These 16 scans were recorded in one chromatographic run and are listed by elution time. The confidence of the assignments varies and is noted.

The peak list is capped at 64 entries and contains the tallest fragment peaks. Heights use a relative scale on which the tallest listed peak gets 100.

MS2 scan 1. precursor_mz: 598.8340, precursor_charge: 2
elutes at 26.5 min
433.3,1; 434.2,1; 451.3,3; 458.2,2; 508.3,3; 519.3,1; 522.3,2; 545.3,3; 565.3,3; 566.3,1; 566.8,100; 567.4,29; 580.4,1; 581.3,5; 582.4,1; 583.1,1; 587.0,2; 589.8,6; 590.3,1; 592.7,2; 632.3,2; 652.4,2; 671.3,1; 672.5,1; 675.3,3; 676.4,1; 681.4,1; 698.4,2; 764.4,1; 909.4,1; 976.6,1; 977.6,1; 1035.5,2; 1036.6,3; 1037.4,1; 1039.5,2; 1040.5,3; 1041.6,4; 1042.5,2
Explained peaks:
y4: 522.3
b3: 675.3
precursor-H2O++: 589.8
b3 13C: 676.4
Candidate: [TMTpro]-QLESM[Oxidation]IR, 0.90
Monoisotopic mass: 1195.6555 Da | Matched intensity: 6% | Order not fixed by the main ion series: Q1-E3, S4-R7

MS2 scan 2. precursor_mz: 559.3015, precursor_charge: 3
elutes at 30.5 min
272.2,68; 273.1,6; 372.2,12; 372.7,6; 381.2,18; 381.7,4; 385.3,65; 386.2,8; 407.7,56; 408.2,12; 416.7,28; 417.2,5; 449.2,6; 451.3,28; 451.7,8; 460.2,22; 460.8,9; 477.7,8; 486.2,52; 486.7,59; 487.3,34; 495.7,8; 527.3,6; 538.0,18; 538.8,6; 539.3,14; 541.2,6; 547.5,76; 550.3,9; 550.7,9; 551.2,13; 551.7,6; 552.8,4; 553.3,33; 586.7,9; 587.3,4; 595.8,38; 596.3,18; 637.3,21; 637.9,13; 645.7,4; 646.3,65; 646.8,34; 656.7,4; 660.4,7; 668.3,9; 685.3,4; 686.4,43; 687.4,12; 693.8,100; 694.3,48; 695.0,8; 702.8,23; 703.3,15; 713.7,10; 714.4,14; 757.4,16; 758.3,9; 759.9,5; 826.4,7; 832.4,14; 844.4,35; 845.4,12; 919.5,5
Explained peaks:
y2: 272.2
y3: 385.3
y4: 486.2
y6: 686.4
y7: 757.4
y8: 844.4
b4: 660.4
b6: 832.4
b7: 919.5
b7++: 460.2
b8++: 495.7
b10++: 595.8
b11++: 646.3
b12++: 702.8
y5-H2O: 539.3
y6-H2O: 668.3
y8-H2O: 826.4
b7-H2O++: 451.3
b8-H2O++: 486.7
b9-H2O++: 551.2
b11-H2O++: 637.3
b12-H2O++: 693.8
precursor-H2O+++: 553.3
y3 13C: 386.2
y6 13C: 687.4
y7 13C: 758.3
y8 13C: 845.4
Candidate: [TMTpro]-GSPNTASAEATLPR, 0.99
Monoisotopic mass: 1674.8862 Da | Matched intensity: 59% | Order not fixed by the main ion series: G1-N4, T5-A6, E9-A10, P13-R14

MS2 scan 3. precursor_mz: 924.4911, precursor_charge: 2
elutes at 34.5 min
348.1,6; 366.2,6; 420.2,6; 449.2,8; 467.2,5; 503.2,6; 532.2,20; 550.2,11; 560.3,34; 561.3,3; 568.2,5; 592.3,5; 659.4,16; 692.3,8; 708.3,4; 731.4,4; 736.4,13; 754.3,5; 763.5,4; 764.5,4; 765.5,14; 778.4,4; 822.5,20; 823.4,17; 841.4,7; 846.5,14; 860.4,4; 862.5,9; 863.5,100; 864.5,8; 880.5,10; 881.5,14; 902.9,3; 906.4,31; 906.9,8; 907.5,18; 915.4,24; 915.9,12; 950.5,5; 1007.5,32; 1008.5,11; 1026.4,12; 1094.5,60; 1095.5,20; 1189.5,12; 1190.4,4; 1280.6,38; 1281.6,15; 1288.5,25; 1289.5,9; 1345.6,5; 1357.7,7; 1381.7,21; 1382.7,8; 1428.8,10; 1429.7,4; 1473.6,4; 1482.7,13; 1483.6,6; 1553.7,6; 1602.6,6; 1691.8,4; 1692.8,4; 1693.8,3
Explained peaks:
y13: 1357.7
y14: 1428.8
b1: 420.2
b12: 1473.6
a3: 560.3
precursor-H2O++: 915.4
y14 13C: 1429.7
Candidate: [TMTpro]-DAPTIQQSSPGSSLR, 0.60

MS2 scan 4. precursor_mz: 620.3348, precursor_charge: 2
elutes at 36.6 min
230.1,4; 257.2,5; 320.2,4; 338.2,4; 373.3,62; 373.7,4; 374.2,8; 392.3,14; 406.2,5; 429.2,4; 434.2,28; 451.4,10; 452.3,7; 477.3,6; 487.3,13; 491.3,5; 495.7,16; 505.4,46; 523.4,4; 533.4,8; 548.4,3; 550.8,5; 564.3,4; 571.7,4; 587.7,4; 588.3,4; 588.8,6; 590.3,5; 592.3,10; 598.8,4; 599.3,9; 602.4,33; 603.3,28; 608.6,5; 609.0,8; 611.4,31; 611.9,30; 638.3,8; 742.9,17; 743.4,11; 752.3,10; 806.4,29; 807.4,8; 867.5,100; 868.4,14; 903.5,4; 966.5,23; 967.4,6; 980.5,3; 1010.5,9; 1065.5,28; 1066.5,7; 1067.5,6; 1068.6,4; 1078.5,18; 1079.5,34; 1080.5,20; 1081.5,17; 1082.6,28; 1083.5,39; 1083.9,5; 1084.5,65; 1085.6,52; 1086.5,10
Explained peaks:
y3: 373.3
y5: 602.4
y7: 806.4
b1: 434.2
b2: 491.3
b3: 638.3
b4: 752.3
b5: 867.5
b6: 966.5
b7: 1065.5
y2-NH3: 257.2
a1: 406.2
precursor-H2O++: 611.4
y7 13C: 807.4
b5 13C: 868.4
b6 13C: 967.4
b7 13C: 1066.5
Candidate: [TMTpro]-EGFNDVVR, 0.99
Monoisotopic mass: 1238.6580 Da | Matched intensity: 39% | Order not fixed by the main ion series: none

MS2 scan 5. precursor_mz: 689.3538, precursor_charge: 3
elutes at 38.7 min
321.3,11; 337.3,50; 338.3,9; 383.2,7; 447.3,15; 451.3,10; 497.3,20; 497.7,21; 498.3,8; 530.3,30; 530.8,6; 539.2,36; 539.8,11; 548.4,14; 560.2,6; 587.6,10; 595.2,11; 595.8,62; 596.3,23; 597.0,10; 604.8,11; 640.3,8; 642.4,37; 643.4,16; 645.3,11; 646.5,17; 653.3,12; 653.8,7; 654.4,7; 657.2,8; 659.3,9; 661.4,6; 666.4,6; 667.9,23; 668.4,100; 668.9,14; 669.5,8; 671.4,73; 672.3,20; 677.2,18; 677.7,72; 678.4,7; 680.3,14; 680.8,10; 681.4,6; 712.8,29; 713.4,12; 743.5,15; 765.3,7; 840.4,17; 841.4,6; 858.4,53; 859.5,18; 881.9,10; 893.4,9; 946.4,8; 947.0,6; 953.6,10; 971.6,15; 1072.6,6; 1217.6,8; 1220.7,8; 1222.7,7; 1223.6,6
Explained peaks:
y5: 642.4
y6: 743.5
y7: 858.4
y8: 971.6
y9: 1072.6
y10++: 587.6
b4: 765.3
b5: 893.4
b7++: 548.4
b8++: 604.8
b10++: 712.8
b13++: 881.9
b14++: 946.4
b7-H2O++: 539.2
b8-H2O++: 595.8
b9-H2O++: 653.3
y5 13C: 643.4
y7 13C: 859.5
Candidate: [TMTpro]-AM[Oxidation]NQQTTLDTPQLER, 0.90
Monoisotopic mass: 2065.0435 Da | Matched intensity: 32% | Order not fixed by the main ion series: A1-Q4, P11-L13

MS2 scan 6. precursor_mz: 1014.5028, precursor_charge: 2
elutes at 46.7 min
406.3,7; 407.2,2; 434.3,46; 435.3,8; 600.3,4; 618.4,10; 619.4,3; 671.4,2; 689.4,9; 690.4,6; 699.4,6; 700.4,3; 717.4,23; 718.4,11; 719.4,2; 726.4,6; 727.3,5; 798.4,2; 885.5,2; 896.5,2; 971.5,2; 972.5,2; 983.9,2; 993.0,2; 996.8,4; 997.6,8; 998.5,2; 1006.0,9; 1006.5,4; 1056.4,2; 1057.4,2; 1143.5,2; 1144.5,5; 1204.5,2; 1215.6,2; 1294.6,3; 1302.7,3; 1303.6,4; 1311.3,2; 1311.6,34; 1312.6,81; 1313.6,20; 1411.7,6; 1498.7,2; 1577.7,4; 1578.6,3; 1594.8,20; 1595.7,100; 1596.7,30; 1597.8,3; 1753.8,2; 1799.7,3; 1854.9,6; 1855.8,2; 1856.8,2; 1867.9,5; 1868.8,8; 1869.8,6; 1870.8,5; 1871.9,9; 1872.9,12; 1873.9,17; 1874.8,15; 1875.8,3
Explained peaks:
y6: 726.4
y8: 896.5
y10: 1143.5
y12: 1311.6
y15: 1594.8
b1: 434.3
b3: 618.4
b4: 717.4
b6: 885.5
b7: 972.5
b10: 1302.7
y12-NH3: 1294.6
y15-NH3: 1577.7
b3-H2O: 600.3
b4-H2O: 699.4
a1: 406.3
a4: 689.4
b1 13C: 435.3
b3 13C: 619.4
b4-H2O 13C: 700.4
b4 13C: 718.4
y15-NH3 13C: 1578.6
Candidate: [TMTpro]-EPSVPASC[Carbamidomethyl]AVSATYER, 0.90
Monoisotopic mass: 2026.9954 Da | Matched intensity: 34% | Order not fixed by the main ion series: P2-S3, P5-A6, A9-V10, S11-R16

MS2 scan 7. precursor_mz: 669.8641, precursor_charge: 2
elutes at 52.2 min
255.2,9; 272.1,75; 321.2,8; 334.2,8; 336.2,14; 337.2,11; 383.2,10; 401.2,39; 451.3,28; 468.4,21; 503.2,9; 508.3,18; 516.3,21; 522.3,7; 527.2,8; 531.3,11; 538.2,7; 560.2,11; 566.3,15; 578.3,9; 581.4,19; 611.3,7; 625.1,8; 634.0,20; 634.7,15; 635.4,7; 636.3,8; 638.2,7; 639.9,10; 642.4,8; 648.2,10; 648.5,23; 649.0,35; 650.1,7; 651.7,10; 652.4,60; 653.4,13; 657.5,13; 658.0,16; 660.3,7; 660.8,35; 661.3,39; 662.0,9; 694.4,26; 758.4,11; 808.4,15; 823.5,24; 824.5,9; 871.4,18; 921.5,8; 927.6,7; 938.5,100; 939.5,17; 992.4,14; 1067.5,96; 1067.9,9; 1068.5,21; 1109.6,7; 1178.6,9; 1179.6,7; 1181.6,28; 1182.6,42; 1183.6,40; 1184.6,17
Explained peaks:
y2: 272.1
y3: 401.2
y4: 516.3
y6: 758.4
y7: 871.4
b1: 468.4
b2: 581.4
b3: 694.4
b4: 823.5
b5: 938.5
b6: 1067.5
y2-NH3: 255.2
y3-H2O: 383.2
b5-NH3: 921.5
precursor-H2O++: 661.3
b4 13C: 824.5
b5 13C: 939.5
Candidate: [TMTpro]-YLLEDEPR, 0.99
Monoisotopic mass: 1337.7152 Da | Matched intensity: 43% | Order not fixed by the main ion series: P7-R8

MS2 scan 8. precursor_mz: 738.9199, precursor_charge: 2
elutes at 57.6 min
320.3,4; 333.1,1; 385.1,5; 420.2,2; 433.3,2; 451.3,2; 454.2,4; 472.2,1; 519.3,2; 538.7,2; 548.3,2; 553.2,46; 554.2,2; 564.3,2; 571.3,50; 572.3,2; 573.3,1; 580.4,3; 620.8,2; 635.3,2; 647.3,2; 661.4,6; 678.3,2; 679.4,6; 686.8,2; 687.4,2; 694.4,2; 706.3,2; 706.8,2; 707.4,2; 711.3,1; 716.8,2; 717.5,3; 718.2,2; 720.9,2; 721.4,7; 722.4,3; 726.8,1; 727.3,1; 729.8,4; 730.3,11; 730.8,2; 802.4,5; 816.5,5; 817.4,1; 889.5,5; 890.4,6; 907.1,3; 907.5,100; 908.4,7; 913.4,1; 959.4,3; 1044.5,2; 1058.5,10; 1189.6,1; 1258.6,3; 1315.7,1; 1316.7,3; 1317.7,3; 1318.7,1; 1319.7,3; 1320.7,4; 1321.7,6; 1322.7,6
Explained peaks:
y6: 687.4
y7: 816.5
y9: 1044.5
b3: 661.4
b7-H2O: 1058.5
y7 13C: 817.4
Candidate: [TMTpro]-QLDETNALLR, 0.90
Monoisotopic mass: 1475.8268 Da | Matched intensity: 7% | Order not fixed by the main ion series: L2-D3, T5-R10

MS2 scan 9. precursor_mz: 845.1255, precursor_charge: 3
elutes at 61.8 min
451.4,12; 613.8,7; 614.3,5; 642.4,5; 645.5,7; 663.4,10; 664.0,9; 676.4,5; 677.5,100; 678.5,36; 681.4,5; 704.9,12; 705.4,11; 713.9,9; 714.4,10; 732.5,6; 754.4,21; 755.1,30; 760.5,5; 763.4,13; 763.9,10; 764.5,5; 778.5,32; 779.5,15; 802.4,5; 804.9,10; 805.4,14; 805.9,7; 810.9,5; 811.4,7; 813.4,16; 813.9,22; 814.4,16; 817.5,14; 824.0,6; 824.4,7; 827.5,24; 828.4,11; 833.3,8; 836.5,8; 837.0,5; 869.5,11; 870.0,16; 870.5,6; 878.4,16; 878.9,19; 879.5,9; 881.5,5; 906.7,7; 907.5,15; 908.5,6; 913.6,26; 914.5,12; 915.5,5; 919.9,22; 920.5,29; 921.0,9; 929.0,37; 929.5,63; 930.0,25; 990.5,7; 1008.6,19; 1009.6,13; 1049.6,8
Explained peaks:
y1: 451.4
y3: 677.5
y4: 778.5
y5: 907.5
y6: 1008.6
y12++: 810.9
b6: 913.6
b9++: 613.8
b10++: 663.4
b11++: 713.9
b12++: 763.4
b13++: 813.9
b14++: 878.9
b15++: 929.5
y4-H2O: 760.5
y6-H2O: 990.5
b11-H2O++: 704.9
b14-H2O++: 869.5
a3: 642.4
y3 13C: 678.5
y4 13C: 779.5
y5 13C: 908.5
b6 13C: 914.5
y6 13C: 1009.6
Candidate: [TMTpro]-DHLSGVPTDVTVTETPEK[TMTpro], 0.99
Monoisotopic mass: 2532.3568 Da | Matched intensity: 50% | Order not fixed by the main ion series: D1-V6, P7-D9, P16-E17

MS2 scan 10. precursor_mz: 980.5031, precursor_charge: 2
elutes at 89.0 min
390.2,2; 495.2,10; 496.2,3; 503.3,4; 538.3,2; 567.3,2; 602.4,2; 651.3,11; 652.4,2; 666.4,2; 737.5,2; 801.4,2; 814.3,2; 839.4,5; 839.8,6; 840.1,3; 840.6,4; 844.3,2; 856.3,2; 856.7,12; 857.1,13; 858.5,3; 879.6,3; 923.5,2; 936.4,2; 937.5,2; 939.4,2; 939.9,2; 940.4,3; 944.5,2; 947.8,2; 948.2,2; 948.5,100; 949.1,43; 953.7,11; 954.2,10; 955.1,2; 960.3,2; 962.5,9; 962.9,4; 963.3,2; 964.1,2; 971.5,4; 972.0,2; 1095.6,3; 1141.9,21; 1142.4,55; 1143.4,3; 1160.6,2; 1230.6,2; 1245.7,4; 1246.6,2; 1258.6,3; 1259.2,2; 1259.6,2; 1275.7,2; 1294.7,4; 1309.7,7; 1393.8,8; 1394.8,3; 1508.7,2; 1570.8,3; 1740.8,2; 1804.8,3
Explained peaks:
y4: 538.3
y5: 651.3
y7: 879.6
y9: 1095.6
y11: 1294.7
y12: 1393.8
y13: 1508.7
b2: 567.3
b3: 666.4
b9: 1309.7
precursor-H2O++: 971.5
y5 13C: 652.4
Candidate: [TMTpro]-M[Oxidation]DVAQSELDIYLSR, 0.90
Monoisotopic mass: 1958.9944 Da | Matched intensity: 11% | Order not fixed by the main ion series: A4-Q5, S6-E7, L8-D9, Y11-R14

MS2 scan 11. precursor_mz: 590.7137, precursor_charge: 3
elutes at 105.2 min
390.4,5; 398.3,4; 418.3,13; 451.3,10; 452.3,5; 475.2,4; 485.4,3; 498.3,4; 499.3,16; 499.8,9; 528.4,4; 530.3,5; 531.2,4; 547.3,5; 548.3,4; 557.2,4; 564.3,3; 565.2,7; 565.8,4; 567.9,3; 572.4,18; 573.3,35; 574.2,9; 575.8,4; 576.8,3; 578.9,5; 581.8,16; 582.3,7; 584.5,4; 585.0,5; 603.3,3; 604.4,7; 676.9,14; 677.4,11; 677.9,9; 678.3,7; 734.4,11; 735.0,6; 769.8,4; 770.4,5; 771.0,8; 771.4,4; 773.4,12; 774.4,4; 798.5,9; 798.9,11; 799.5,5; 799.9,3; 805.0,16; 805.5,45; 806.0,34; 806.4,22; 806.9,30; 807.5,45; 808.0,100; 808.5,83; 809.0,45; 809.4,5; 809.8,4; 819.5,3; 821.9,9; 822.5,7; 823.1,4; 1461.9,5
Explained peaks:
y6: 773.4
y7++: 603.3
y8++: 676.9
b1: 418.3
b2: 565.2
b3++: 499.3
b5++: 604.4
b7++: 734.4
b8++: 798.9
y3-H2O: 398.3
b2-H2O: 547.3
a1: 390.4
y6 13C: 774.4
Candidate: [TMTpro]-IFK[TMTpro]PLFLQR, 0.90
Monoisotopic mass: 1769.1213 Da | Matched intensity: 14% | Order not fixed by the main ion series: P4-L5, F6-L7

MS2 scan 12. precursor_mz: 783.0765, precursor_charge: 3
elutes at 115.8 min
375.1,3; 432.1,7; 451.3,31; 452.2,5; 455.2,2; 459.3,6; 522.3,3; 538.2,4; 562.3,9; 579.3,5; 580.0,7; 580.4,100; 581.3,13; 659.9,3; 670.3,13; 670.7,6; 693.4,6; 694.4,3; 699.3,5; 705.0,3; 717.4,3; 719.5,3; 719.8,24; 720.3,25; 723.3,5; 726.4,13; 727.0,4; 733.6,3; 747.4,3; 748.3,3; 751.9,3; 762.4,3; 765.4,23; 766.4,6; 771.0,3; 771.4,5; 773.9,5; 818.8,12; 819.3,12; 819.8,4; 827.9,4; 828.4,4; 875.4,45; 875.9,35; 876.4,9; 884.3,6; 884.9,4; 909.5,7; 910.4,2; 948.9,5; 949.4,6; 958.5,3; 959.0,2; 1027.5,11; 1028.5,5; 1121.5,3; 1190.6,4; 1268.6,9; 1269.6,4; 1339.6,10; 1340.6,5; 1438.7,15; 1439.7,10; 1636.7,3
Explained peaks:
y1: 451.3
y2: 580.4
y3: 693.4
y5: 909.5
y15++: 958.5
b3: 432.1
b6: 699.3
b10: 1121.5
b11: 1268.6
b12: 1339.6
b12++: 670.3
b13: 1438.7
b13++: 719.8
b15++: 827.9
b16++: 884.3
b17++: 948.9
y2-H2O: 562.3
y4-H2O: 762.4
b15-H2O: 1636.7
b15-H2O++: 818.8
b16-H2O++: 875.4
y1 13C: 452.2
y2 13C: 581.3
y3 13C: 694.4
y5 13C: 910.4
b11 13C: 1269.6
b12 13C: 1340.6
b13 13C: 1439.7
Candidate: [Acetyl]-M[Oxidation]ELPAVGEHVFAVESIEK[TMTpro], 0.99
Monoisotopic mass: 2346.2102 Da | Matched intensity: 60% | Order not fixed by the main ion series: M1-L3, P4-V6, G7-V10, E14-S15

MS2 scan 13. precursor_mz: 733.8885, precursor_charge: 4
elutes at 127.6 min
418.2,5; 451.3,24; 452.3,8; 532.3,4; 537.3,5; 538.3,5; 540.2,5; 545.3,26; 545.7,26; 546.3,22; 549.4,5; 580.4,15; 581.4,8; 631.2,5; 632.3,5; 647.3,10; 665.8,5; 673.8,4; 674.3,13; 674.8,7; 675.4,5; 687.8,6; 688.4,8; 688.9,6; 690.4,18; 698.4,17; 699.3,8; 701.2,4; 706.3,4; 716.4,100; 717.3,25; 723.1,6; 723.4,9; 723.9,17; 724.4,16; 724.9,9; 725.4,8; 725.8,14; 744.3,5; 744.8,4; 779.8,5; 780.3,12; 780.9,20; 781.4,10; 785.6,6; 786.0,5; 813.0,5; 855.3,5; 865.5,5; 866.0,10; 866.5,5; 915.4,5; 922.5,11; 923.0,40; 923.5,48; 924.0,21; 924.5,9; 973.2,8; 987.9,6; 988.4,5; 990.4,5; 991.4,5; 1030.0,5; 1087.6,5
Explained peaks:
y11++: 674.3
y12++: 723.9
y16++: 923.0
b1: 418.2
y9-H2O: 1087.6
y6-H2O or y13++: 780.3
Candidate: [TMTpro]-LNNDDNVDGLLVQLPLPEHIDER, 0.90
Monoisotopic mass: 2931.5263 Da | Matched intensity: 12% | Order not fixed by the main ion series: N2-V7, D8-L11, Q13-R23

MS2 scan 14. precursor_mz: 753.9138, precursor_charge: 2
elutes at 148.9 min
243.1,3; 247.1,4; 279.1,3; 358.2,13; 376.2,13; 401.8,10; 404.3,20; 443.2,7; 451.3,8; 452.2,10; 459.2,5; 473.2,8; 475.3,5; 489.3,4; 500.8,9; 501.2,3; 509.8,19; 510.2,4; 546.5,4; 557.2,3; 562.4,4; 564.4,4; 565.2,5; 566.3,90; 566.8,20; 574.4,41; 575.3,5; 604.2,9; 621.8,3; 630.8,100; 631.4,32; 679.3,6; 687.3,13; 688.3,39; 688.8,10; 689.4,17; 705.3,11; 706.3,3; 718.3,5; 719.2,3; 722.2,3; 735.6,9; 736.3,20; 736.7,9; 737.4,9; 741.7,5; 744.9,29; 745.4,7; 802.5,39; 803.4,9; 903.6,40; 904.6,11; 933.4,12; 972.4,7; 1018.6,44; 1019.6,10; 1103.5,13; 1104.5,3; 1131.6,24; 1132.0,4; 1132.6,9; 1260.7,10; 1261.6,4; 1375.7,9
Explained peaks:
y2: 247.1
y3: 376.2
y4: 489.3
y5: 604.2
y6: 705.3
y8: 933.4
y10: 1103.5
b1: 404.3
b2: 475.3
b3: 574.4
b4: 689.4
b5: 802.5
b6: 903.6
b7: 1018.6
b8: 1131.6
b9: 1260.7
b10: 1375.7
y3-H2O: 358.2
y6-H2O: 687.3
a3: 546.5
precursor-H2O++: 744.9
b3 13C: 575.3
y6 13C: 706.3
b5 13C: 803.4
b6 13C: 904.6
b7 13C: 1019.6
y10 13C: 1104.5
b9 13C: 1261.6
Candidate: [TMTpro]-VAVDLTDLEDL, 0.99
Monoisotopic mass: 1505.8149 Da | Matched intensity: 46% | Order not fixed by the main ion series: none

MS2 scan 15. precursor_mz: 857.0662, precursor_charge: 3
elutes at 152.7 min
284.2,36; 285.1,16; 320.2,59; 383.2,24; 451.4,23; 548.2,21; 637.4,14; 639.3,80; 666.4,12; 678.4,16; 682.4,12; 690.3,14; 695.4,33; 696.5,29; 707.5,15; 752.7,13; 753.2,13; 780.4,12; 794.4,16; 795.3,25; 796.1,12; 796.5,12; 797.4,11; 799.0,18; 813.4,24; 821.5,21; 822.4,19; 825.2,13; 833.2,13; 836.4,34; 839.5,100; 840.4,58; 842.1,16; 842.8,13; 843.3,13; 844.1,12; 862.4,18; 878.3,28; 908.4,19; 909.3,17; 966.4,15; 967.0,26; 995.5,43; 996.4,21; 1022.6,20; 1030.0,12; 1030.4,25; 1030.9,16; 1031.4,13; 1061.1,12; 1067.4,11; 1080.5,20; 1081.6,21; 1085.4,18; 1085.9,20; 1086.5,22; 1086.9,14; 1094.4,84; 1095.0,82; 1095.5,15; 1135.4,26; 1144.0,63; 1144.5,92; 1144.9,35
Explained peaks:
y4: 548.2
y5: 695.4
y6: 794.4
y7: 908.4
y8: 995.5
y13++: 795.3
y17++: 1030.0
y18++: 1094.4
y19++: 1144.0
b3: 284.2
b4: 383.2
b6: 639.3
b10: 1080.5
b13++: 752.7
y8 13C: 996.4
Candidate: [Acetyl]-AAVVQQNDLVFEFASNVM[Oxidation]EDER, 0.99
Monoisotopic mass: 2568.1802 Da | Matched intensity: 30% | Order not fixed by the main ion series: A1-V3, N7-L9, F11-F13, E19-R22

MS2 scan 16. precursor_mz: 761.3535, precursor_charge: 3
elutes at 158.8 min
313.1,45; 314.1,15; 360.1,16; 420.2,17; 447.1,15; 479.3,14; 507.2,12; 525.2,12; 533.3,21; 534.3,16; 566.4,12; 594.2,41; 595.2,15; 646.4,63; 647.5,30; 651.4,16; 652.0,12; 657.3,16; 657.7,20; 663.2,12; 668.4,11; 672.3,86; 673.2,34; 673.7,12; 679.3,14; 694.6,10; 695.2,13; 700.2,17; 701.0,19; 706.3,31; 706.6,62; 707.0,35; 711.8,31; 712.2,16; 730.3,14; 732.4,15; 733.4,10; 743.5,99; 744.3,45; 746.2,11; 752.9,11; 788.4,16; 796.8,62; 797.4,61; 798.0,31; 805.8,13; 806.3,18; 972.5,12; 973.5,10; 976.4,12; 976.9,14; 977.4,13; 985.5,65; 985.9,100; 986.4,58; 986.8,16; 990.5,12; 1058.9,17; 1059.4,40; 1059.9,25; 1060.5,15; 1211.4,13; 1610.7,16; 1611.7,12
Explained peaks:
y2: 313.1
y5: 672.3
b1: 420.2
b2: 533.3
b3: 646.4
b6: 972.5
b10++: 711.8
b12: 1610.7
b12++: 806.3
b15++: 985.9
b16++: 1058.9
b12-H2O++: 796.8
b15-H2O++: 976.4
y5 13C: 673.2
b12 13C: 1611.7
Candidate: [TMTpro]-DILNPDSSM[Oxidation]ETSPDFFF, 0.90
Monoisotopic mass: 2281.0421 Da | Matched intensity: 33% | Order not fixed by the main ion series: N4-D6, S7-E10, T11-S12, P13-F15

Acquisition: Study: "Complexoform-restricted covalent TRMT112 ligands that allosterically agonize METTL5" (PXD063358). The sample comes from Homo sapiens. Digestion of the proteins employed trypsin. The data were collected using CID fragmentation. Low-resolution MS/MS; allow 0.5 m/z on fragment masses.